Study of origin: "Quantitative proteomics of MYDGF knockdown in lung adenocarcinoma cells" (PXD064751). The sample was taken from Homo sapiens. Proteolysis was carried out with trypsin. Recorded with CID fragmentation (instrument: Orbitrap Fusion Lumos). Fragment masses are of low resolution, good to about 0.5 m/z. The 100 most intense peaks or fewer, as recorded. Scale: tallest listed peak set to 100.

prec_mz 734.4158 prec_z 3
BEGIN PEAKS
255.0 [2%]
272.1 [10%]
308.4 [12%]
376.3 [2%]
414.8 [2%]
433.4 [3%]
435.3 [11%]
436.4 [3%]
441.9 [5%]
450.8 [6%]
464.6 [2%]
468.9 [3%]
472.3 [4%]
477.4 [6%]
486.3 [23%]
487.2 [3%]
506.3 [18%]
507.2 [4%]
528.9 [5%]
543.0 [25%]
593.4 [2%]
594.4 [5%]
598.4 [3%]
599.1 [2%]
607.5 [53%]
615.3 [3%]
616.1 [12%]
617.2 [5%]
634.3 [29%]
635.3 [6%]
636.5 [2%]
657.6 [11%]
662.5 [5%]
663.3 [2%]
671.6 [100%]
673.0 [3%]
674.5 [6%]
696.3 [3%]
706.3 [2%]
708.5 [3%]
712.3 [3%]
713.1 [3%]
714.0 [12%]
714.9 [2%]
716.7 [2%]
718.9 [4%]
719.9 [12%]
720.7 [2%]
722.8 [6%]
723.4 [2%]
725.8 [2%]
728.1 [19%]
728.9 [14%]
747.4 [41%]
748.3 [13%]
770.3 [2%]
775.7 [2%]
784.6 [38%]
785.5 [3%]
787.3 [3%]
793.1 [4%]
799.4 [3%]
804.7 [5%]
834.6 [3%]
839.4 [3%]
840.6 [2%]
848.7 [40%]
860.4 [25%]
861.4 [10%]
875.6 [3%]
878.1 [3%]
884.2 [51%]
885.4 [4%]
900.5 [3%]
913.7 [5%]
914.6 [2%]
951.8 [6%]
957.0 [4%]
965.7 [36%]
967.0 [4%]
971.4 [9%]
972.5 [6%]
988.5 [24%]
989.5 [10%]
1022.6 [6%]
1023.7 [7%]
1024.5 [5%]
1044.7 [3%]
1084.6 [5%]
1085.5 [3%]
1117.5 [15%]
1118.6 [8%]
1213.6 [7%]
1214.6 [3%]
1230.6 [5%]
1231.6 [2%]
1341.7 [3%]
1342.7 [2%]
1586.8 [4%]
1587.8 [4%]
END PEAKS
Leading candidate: (+229.16)-NRDLATALEQLLQAYPR
Confidence: near certain, 99%
Elemental formula: C94[13C]4H162N27[15N]O29 | Explained intensity: 74% | Backbone bonds with an ion: 12 of 16 | Protein's organism: Homo sapiens | Order not shown by the fragments: N1-D3, L4-A5, P16-R17
Marked peaks: 272.1 (y2 +PR); 435.3 (y3 +Y); 506.3 (y4 +A); 634.3 (y5 +Q); 747.4 (y6 +L); 860.4 (y7 +L); 988.5 (y8 +Q); 1117.5 (y9 +E); 1230.6 (y10 +L); 616.1 (y10++); 1586.8 (y14); 615.3 (b3 +(+229.16)-NRD); 308.4 (b3++); 799.4 (b5 +LA); 900.5 (b6 +T); 971.4 (b7 +A); 1084.6 (b8 +L); 543.0 (b8++); 1213.6 (b9 +E); 607.5 (b9++); 1341.7 (b10 +Q); 671.6 (b10++); 728.1 (b11++ +L); 784.6 (b12++ +L); 848.7 (b13++ +Q); 884.2 (b14++ +A); 965.7 (b15++ +Y); 472.3 (a2); 486.3 (b7++ or y8-NH3++); 436.4 (y3 iso1); 507.2 (y4 iso1); 635.3 (y5 iso1); 748.3 (y6 iso1); 861.4 (y7 iso1); 972.5 (b7 iso1); 989.5 (y8 iso1); 1085.5 (b8 iso1); 1118.6 (y9 iso1); 1214.6 (b9 iso1); 1231.6 (y10 iso1); 1342.7 (b10 iso1); 1587.8 (y14 iso1)